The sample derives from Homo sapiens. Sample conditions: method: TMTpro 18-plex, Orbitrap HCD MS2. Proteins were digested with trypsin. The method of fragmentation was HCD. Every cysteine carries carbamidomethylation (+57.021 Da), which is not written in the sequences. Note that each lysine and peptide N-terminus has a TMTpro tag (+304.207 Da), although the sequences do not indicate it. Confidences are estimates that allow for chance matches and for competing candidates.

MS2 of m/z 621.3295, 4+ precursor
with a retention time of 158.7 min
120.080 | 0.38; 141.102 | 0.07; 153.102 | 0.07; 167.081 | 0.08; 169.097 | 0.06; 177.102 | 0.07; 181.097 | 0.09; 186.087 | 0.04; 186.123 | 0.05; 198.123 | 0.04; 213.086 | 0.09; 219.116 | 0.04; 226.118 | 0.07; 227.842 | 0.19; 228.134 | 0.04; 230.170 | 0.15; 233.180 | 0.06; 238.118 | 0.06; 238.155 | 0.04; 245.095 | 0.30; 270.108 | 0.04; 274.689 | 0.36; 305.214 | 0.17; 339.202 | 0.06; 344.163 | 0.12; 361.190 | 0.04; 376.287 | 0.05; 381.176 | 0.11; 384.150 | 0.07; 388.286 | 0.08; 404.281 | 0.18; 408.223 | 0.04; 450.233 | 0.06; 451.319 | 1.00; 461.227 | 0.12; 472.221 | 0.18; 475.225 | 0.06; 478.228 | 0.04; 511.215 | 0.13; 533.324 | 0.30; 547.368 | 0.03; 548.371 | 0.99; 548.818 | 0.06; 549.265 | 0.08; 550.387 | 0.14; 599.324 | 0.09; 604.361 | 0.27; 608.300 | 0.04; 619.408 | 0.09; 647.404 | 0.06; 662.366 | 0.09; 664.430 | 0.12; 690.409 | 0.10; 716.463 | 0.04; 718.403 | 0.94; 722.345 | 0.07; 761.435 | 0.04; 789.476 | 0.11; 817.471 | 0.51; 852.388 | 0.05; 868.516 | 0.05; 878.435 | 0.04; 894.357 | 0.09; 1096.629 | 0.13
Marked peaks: y1 +K at 451.319 | y2 +P at 548.371 | y2 2+ at 274.689 | y3 +A at 619.408 | y4 +P at 716.463 | b1 +V at 404.281 | b2 +E at 533.324 | b3 +A at 604.361 | b4 +N at 718.403 | b5 +V at 817.471 | y8-H3PO4 at 1096.629 | y8-H3PO4 2+ at 548.818 | a1 at 376.287 | a4 at 690.409 | a5 at 789.476 | PA-CO internal at 141.102 | PA internal at 169.097 | AN internal at 186.087 | QP-CO internal at 198.123 | PD internal at 213.086 | QP internal at 226.118 | VQ internal at 228.134 | PM[+15.9949] internal at 245.095 | VPM[+15.9949] internal at 344.163 | PM[+15.9949]VQ internal at 472.221 | intact tag at 305.214
Possible identities:
  VEANVPM[+15.9949]VQPDVS[+79.9663]PAPK | firm, 99%
Calculated mass: 2481.2836 Da; Explained intensity: 67%; Bond coverage: 9 of 16; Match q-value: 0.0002; Protein match: NHS-like protein 1 (NHSL1, Q5SYE7); Residues: 1280-1296; Species: Homo sapiens; Precursor neutral mass: 2481.289 Da; Residues the ladder does not order: P6-S13